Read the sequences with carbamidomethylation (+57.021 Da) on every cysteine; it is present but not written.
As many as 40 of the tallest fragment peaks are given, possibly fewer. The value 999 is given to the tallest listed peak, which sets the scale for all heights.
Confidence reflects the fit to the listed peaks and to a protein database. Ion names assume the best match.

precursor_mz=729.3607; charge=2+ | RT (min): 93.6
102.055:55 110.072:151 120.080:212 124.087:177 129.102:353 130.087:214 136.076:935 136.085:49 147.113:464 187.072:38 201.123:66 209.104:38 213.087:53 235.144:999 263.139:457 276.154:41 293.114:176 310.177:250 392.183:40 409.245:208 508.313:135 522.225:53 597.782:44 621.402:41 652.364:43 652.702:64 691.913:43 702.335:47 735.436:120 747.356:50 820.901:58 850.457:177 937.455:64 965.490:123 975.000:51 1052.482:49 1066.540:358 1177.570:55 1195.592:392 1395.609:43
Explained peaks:
* 147.11 = y1+
* 310.18 = y2+
* 409.25 = y3+
* 508.31 = y4+
* 621.40 = y5+
* 735.44 = y6+
* 850.46 = y7+
* 965.49 = y8+
* 1066.54 = y9+
* 1195.59 = y10+
* 263.14 = b2+
* 392.18 = b3+
* 129.10 = y1-H2O+
* 130.09 = y1-NH3+
* 1177.57 = y10-H2O+
* 235.14 = a2+
* 293.11 = YE internal
* 102.06 = imm(E)
* 136.08 = imm(Y)
Ranking:
1) VYETDN(deam)NIVVYK	90%
2) VYETDNN(deam)IVVYK	5%
The site of the modification is ambiguous.
Modified residues: deamidation on N6
Protein match: 6-pyruvoyl tetrahydrobiopterin synthase (PTS, Q03393)
Order taken from the database: V1-Y2

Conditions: The biological material was derived from Homo sapiens. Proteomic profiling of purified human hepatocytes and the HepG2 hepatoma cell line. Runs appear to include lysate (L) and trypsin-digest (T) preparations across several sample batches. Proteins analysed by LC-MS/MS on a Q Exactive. Conditions of this sample: method: Q Exactive, LC-MS/MS. Enzyme: trypsin. Spectra were acquired by HCD fragmentation.